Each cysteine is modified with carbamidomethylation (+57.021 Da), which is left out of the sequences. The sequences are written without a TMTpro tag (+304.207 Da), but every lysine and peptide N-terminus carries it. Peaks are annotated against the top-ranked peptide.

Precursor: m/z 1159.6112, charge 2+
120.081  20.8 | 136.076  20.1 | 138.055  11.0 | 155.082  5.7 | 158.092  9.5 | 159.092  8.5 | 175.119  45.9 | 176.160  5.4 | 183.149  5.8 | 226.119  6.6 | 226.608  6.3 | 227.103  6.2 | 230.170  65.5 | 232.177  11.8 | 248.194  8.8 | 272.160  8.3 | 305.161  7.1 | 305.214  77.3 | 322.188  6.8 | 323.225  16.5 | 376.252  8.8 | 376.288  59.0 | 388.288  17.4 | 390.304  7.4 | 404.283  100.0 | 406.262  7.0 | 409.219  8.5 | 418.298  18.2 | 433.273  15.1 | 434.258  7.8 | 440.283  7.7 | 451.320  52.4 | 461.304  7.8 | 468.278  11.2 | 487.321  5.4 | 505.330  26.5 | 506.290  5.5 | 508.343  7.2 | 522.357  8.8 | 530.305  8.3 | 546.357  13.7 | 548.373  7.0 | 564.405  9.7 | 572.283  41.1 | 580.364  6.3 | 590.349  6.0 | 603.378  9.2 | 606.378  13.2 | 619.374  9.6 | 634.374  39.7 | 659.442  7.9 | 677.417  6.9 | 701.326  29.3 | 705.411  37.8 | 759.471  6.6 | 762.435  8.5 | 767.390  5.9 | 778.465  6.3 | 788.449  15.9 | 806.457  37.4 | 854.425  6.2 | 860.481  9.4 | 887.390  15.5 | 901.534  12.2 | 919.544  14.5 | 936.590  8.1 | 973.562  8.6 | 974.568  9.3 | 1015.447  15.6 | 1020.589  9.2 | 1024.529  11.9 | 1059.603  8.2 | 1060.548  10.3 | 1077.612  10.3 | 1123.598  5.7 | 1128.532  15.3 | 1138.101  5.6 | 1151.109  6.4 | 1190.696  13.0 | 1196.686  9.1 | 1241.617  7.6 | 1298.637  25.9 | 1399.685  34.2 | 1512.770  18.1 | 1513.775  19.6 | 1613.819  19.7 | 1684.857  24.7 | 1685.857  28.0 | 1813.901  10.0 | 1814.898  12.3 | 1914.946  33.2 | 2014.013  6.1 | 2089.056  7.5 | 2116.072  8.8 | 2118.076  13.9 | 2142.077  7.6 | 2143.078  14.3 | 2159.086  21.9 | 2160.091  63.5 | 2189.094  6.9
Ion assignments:
175.119	y1
322.188	y2
409.219	y3
572.283	y4
701.326	y5
887.390	y7
1015.447	y8
1128.532	y9
1241.617	y10
1298.637	y11
1399.685	y12
1512.770	y13
1613.819	y14
1684.857	y15
1813.901	y16
1914.946	y17
404.283	b1
505.330	b2
634.374	b3
705.411	b4
806.457	b5
919.544	b6
1020.589	b7
1077.612	b8
1190.696	b9
158.092	y1-17
305.161	y2-17
487.321	b2-18
788.449	b5-18
901.534	b6-18
1059.603	b8-18
376.288	a1
606.378	a3
677.417	a4
778.465	a5
1151.109	parent-17^2
272.160	internal ITG
120.081	immonium F
136.076	immonium Y
305.214	whole tag
1513.775	y13 isotope
1685.857	y15 isotope
1814.898	y16 isotope
Plausible peptides:
1) VTEATITGLIQGEEYSFR (0.99)
Formula: C97[13C]7H165N23[15N]2O34
Monoisotopic mass: 2317.2126 Da
Error: -2.1 ppm
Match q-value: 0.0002
Precursor neutral mass: 2317.208 Da
Residues whose order the peaks leave open: G12-E13

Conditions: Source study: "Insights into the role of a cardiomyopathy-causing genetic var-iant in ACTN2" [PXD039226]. Biological source: Mus musculus. Recorded for this sample: strain: C57BL/6J; material: embryonic heart ventricle; time: embryonic day 15.5; multiplexed genotypes: wild type and homozygous Actn2 p.Met228Thr (6 each). Digestion enzyme: trypsin. The mass spectrometer was Q Exactive HF.